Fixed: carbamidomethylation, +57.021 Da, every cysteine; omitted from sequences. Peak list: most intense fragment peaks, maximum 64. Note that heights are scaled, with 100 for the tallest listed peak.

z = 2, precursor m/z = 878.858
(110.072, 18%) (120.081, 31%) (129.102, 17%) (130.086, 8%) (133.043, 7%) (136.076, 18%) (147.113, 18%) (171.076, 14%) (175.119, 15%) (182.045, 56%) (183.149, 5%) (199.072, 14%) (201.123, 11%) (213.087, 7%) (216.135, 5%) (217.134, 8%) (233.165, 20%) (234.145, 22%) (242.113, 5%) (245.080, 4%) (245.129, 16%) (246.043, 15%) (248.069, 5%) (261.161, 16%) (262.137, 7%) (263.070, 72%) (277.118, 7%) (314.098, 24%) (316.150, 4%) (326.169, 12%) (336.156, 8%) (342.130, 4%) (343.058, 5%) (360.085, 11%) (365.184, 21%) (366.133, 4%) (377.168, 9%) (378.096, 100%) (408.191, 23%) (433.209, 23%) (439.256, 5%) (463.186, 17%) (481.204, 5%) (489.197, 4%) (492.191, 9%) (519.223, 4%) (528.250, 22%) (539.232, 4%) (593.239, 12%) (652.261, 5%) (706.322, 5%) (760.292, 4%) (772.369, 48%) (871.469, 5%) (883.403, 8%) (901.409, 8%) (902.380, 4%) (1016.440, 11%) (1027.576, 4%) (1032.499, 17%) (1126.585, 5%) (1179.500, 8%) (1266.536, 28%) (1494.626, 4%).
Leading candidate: DM(+15.99)DISYDEPFYMSK
Conf.: 0.99
Theoretical neutral mass: 1755.7008 Da
Explained intensity: 63%
Backbone bonds with an ion: 11 of 13
Neutral mass: 1755.701 Da
Order not shown by the fragments: D1-M2, P9-F10
Explained peaks:
(110.072, 18%)[n/a] (120.081, 31%)[immonium F] (129.102, 17%)[y1-H2O] (130.086, 8%)[y1-NH3] (133.043, 7%)[n/a] (136.076, 18%)[immonium Y] (147.113, 18%)[y1] (171.076, 14%)[n/a] (175.119, 15%)[n/a] (182.045, 56%)[n/a] (183.149, 5%)[n/a] (199.072, 14%)[b2-CH4SO] (201.123, 11%)[internal IS] (213.087, 7%)[n/a] (216.135, 5%)[y2-H2O] (217.134, 8%)[internal PF-CO] (233.165, 20%)[n/a] (234.145, 22%)[y2] (242.113, 5%)[n/a] (245.080, 4%)[n/a] (245.129, 16%)[internal PF] (246.043, 15%)[n/a] (248.069, 5%)[n/a] (261.161, 16%)[n/a] (262.137, 7%)[n/a] (263.070, 72%)[b2] (277.118, 7%)[n/a] (314.098, 24%)[b3-CH4SO] (316.150, 4%)[internal DIS] (326.169, 12%)[n/a] (336.156, 8%)[n/a] (342.130, 4%)[internal DEP] (343.058, 5%)[n/a] (360.085, 11%)[b3-H2O] (365.184, 21%)[y3] (366.133, 4%)[n/a] (377.168, 9%)[n/a] (378.096, 100%)[b3] (408.191, 23%)[internal PFY] (433.209, 23%)[n/a] (439.256, 5%)[n/a] (463.186, 17%)[internal M(+15.99)DIS] (481.204, 5%)[n/a] (489.197, 4%)[internal DEPF] (492.191, 9%)[n/a] (519.223, 4%)[n/a] (528.250, 22%)[y4] (539.232, 4%)[internal PFYM] (593.239, 12%)[n/a] (652.261, 5%)[n/a] (706.322, 5%)[n/a] (760.292, 4%)[n/a] (772.369, 48%)[y6] (871.469, 5%)[n/a] (883.403, 8%)[y7-H2O] (901.409, 8%)[y7] (902.380, 4%)[n/a] (1016.440, 11%)[y8] (1027.576, 4%)[n/a] (1032.499, 17%)[n/a] (1126.585, 5%)[n/a] (1179.500, 8%)[y9] (1266.536, 28%)[y10] (1494.626, 4%)[n/a].

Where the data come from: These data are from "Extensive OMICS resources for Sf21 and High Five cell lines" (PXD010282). Species in the dataset: Spodoptera frugiperda and Trichoplusia ni. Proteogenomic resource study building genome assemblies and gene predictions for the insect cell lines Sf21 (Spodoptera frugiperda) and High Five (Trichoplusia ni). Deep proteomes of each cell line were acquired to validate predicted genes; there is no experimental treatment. Sample details: strain: Sf21; material: cells; extract: tryptic peptides, high pH reversed-phase prefractionated; method: MaxQuant Andromeda peak list, HCD FTMS. Proteins were digested with trypsin. Where isotope peaks gave a fragment's charge, it was converted to its singly charged m/z.